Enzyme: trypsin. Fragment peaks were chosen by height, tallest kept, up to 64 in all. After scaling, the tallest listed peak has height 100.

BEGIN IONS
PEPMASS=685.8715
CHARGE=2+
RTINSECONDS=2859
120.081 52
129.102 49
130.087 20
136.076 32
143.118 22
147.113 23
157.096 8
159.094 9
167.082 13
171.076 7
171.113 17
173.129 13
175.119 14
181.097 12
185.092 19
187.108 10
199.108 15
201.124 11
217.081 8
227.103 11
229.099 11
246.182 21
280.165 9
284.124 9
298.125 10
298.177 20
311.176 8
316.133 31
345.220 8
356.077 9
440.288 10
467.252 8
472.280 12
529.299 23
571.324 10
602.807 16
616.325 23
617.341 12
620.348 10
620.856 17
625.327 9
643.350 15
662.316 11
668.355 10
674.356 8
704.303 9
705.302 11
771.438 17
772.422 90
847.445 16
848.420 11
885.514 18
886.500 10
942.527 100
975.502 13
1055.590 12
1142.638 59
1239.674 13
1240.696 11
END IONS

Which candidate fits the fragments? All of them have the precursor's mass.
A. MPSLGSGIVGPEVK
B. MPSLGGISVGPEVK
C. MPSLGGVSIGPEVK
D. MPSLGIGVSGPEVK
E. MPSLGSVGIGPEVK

D, which is MPSLGIGVSGPEVK. b and y ions matched in the spectrum: 12 for A, 12 for B, 12 for C, 14 for D and 12 for E.

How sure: 0.99
Peak labels: 147.11 -> y1 | 246.18 -> y2 | 472.28 -> y4 | 529.30 -> y5 | 616.33 -> y6 | 772.42 -> y8 | 885.51 -> y9 | 942.53 -> y10 | 1055.59 -> y11 | 1142.64 -> y12 | 1239.67 -> y13 | 620.35 -> y13 2+ | 229.10 -> b2 | 316.13 -> b3 | 129.10 -> y1-H2O | 130.09 -> y1-NH3 | 298.13 -> b3-H2O | 143.12 -> internal-LG-CO | 157.10 -> internal-GV | 167.08 -> internal-PS-H2O | 171.11 -> internal-LG | 173.13 -> internal-SL-CO | 185.09 -> internal-PS | 187.11 -> internal-VS | 199.11 -> internal-PE-CO | 201.12 -> internal-SL | 227.10 -> internal-PE | 280.17 -> internal-PSL-H2O | 284.12 -> internal-GPE | 298.18 -> internal-PSL